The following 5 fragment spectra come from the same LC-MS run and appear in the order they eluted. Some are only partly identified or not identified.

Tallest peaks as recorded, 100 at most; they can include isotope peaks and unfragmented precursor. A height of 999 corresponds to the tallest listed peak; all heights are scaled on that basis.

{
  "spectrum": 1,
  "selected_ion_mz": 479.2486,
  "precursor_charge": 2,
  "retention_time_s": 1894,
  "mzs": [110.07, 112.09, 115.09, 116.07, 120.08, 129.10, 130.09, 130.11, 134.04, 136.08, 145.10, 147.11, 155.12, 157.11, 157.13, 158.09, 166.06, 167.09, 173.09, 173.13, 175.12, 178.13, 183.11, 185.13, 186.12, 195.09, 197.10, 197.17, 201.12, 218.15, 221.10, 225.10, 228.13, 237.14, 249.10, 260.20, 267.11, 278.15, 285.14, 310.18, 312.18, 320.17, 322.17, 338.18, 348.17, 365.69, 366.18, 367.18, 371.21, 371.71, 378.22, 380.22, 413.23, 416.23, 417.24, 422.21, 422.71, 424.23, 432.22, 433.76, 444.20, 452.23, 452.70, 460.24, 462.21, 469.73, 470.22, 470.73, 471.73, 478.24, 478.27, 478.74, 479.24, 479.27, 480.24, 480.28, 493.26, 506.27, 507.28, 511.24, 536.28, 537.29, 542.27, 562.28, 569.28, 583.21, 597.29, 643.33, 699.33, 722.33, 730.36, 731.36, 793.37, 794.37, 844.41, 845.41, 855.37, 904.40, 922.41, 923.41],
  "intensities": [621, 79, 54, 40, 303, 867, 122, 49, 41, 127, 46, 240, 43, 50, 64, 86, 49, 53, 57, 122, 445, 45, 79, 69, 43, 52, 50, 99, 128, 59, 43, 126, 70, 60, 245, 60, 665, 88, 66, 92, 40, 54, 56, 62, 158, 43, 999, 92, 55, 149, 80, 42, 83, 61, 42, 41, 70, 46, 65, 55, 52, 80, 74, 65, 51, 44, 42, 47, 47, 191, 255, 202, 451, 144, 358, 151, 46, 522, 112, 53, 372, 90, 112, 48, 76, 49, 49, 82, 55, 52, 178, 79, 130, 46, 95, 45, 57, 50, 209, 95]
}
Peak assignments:
110.07,H immonium
112.09,R-NH3 immonium
136.08,Y immonium
157.11,y1-H2O+
158.09,y1-NH3+
175.12,y1+
228.13,b2+
320.17,y2-H2O+
338.18,y2+
365.69,y6++
422.21,b4+
422.71,y7++
470.73,p-NH3++
536.28,y4+
537.29,y4+ M+1
730.36,y6+
731.36,y6+ M+1
844.41,y7+
845.41,y7+ M+1
What it could be:
* LNGHPTYR, 0.60
* LNSHPAYR, 0.25
More than one sequence is compatible with the scan.

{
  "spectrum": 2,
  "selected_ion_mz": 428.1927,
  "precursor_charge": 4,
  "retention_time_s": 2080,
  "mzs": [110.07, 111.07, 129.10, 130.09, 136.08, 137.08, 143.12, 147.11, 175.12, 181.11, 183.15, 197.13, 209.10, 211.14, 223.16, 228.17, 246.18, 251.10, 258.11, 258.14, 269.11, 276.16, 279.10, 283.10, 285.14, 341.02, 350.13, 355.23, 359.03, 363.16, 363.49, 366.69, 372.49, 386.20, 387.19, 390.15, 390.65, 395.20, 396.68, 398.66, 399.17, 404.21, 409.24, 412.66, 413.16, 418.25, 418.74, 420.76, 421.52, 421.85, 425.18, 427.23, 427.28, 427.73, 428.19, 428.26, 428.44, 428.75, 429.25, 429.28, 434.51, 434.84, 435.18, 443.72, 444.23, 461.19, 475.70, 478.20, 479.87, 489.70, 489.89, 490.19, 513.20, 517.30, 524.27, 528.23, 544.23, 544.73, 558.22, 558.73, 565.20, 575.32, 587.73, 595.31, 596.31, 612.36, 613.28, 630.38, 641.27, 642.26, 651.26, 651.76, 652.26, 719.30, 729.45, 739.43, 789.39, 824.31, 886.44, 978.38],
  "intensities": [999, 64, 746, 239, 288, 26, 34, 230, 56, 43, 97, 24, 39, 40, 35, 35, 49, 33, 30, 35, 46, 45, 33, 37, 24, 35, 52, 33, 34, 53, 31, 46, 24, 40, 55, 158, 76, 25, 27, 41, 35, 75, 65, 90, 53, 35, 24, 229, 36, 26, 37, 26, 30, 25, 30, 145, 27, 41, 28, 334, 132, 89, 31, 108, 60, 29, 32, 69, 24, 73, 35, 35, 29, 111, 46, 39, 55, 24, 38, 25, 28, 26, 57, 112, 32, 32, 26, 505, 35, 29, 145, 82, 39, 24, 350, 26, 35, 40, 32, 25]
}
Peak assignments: nothing assigned
What it could be: no confident match

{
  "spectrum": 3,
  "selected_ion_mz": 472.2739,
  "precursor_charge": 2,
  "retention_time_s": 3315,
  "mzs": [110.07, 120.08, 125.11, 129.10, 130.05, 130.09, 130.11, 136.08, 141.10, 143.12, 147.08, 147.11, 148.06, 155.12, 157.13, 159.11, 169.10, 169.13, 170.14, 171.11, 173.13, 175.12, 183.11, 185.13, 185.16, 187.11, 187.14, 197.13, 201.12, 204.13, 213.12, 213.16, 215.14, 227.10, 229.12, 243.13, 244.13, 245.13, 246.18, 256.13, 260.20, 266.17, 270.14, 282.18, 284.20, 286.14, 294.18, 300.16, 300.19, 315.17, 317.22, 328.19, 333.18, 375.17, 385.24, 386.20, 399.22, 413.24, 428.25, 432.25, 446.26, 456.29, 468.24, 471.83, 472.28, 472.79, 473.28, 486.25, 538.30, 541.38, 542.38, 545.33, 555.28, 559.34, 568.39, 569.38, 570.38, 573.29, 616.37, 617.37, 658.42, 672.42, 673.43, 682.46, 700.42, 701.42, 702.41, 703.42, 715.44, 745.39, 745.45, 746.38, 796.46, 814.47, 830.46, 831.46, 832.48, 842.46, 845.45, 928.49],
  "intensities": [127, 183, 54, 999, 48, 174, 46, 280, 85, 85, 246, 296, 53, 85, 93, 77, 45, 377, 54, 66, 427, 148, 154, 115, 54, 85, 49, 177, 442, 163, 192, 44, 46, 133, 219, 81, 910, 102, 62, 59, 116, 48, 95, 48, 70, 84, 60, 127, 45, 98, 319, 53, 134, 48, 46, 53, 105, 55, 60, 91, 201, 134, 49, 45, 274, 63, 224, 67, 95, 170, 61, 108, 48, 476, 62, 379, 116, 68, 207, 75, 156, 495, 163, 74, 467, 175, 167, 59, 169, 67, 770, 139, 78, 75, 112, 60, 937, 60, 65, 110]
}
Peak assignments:
129.10,y1-H2O+
130.09,y1-NH3+
130.11,y1-H2O+ M+1
147.11,y1+
187.11,y2-NH3+
201.12,a2+
204.13,y2+
229.12,b2+
300.19,a3+
315.17,y3-H2O+
328.19,b3+
333.18,y3+
399.22,b4+
432.25,y4+
545.33,y5+
616.37,y6+
617.37,y6+ M+1
715.44,y7+
830.46,y8+
831.46,y8+ M+1
What it could be:
* LDVALVEGK, 0.90
Modified residues: none

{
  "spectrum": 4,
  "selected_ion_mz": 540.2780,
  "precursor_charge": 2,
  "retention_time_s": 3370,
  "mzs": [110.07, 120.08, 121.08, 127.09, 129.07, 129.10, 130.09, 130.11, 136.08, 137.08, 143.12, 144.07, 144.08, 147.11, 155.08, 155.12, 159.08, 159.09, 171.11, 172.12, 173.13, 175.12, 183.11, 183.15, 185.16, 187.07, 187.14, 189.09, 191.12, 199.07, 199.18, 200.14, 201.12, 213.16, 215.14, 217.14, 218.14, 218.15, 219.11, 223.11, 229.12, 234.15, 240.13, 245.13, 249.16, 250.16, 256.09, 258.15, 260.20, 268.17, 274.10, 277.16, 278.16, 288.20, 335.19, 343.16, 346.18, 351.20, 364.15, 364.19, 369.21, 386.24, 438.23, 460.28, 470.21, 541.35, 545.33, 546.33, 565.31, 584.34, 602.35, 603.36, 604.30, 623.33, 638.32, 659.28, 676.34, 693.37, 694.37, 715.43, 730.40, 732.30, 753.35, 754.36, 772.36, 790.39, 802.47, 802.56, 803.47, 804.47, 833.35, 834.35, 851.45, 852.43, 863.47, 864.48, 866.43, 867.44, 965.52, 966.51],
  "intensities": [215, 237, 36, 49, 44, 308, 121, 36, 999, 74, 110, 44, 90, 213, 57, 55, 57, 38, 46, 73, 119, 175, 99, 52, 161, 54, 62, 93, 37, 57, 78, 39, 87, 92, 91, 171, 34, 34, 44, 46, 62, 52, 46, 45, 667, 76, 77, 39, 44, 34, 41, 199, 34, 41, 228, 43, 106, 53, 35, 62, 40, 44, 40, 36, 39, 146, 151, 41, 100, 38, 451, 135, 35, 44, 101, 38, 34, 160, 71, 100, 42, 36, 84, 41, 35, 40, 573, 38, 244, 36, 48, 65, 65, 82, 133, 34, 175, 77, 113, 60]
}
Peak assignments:
136.08,Y immonium
137.08,Y immonium M+1
175.12,y1+
189.09,a2+
199.07,b2-H2O+
256.09,b3-H2O+
274.10,b3+
288.20,y2+
565.31,y4+
676.34,y5-NH3+
693.37,y5+
694.37,y5+ M+1
863.47,y7+
864.48,y7+ M+1
What it could be:
* DTGIQNYLR, 0.95
Modified residues: none

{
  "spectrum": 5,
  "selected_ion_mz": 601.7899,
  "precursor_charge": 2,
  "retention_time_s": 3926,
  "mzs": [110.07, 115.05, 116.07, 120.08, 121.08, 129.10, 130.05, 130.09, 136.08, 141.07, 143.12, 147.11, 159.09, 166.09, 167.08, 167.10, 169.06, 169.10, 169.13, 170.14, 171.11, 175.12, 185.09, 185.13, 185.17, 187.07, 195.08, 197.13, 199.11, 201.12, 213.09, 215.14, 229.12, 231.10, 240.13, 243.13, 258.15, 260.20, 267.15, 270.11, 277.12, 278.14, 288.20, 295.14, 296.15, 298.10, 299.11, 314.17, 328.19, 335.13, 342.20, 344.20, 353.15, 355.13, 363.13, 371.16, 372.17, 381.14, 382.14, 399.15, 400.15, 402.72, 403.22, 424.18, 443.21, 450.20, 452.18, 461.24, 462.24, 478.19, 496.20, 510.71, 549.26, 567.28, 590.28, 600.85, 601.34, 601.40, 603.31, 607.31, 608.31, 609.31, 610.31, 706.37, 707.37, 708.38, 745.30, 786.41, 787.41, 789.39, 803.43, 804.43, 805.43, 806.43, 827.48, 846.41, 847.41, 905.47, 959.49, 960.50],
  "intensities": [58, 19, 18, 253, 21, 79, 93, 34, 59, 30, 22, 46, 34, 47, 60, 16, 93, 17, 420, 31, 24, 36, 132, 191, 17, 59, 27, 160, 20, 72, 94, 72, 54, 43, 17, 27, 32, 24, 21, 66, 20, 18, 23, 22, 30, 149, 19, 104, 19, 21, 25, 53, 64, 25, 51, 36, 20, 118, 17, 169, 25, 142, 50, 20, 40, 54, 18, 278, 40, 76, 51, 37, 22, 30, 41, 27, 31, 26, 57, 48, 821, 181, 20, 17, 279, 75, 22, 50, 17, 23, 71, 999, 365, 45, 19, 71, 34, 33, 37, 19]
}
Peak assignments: nothing assigned
What it could be: no peptide assigned

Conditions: Cleaved with trypsin. Spectra from Orbitrap Exploris 480, fragmentation method HCD.